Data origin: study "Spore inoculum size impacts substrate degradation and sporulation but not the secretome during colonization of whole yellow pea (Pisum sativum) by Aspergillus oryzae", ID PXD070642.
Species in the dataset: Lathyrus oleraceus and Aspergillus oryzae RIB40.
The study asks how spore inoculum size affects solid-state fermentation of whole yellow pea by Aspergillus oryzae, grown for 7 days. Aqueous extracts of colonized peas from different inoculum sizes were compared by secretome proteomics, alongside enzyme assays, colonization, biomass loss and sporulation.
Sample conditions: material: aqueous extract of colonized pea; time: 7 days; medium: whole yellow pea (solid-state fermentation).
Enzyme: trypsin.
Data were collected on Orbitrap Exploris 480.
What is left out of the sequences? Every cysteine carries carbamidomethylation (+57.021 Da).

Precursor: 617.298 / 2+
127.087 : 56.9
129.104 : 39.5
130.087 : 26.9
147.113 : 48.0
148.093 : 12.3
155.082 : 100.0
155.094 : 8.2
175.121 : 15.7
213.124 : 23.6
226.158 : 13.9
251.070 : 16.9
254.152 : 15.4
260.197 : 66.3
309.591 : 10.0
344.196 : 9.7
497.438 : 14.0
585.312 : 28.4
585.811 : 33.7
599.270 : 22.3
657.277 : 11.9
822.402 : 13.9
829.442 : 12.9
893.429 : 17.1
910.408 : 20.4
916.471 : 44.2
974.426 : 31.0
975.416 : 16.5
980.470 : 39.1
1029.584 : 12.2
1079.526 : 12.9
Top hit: GPVSAHM[+15.9949]YDLK
Confidence in the match: secure, 98%
Not ruled out: none in contention
PTMs: oxidation on M7; Calculated monoisotopic mass: 1232.5860 Da; Backbone bonds with an ion: 5 of 10; Order not shown by the fragments: G1-P2, A5-D9
Peak labels:
127.087	a2
129.104	y1-H2O
130.087	y1-NH3
147.113	y1
155.082	b2
226.158	a3
254.152	b3
260.197	y2
893.429	y7
910.408	b9-CH4SO
1079.526	y9